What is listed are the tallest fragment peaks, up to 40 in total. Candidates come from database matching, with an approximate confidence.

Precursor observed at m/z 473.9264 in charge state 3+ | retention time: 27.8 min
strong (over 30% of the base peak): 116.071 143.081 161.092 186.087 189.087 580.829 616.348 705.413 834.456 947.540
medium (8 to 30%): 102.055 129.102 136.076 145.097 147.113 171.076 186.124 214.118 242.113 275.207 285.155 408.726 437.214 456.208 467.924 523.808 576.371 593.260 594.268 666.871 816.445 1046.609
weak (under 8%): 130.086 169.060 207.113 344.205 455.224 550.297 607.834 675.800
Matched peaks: 147.113: y1 | 275.207: y2 | 576.371: y5 | 705.413: y6 | 834.456: y7 | 947.540: y8 | 1046.609: y9 | 523.808: y9++ | 580.829: y10++ | 616.348: y11++ | 666.871: y12++ | 189.087: b2 | 129.102: y1-H2O | 130.086: y1-NH3 | 344.205: y6-H2O++ | 816.445: y7-H2O | 408.726: y7-H2O++ | 607.834: y11-NH3++ | 171.076: b2-H2O | 242.113: b3-H2O | 455.224: b5-H2O | 456.208: b5-NH3 | 161.092: a2 | 467.924: p-H2O+++ | 186.087: AN internal | 186.124: NV-CO internal | 214.118: NV internal | 285.155: ANV internal | 102.055: immonium E
Match: STANVLEETTVKK [99%]
Modified residues: none | Formula: C60H106N16O23 | Calculated monoisotopic mass: 1418.7617 Da | Share of listed intensity explained: 79% | Backbone bonds with an ion: 10 of 12 | Organism: Homo sapiens | Order taken from the database: T9-V11

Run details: Sample from Homo sapiens. Digestion enzyme: trypsin. Frag. method: HCD.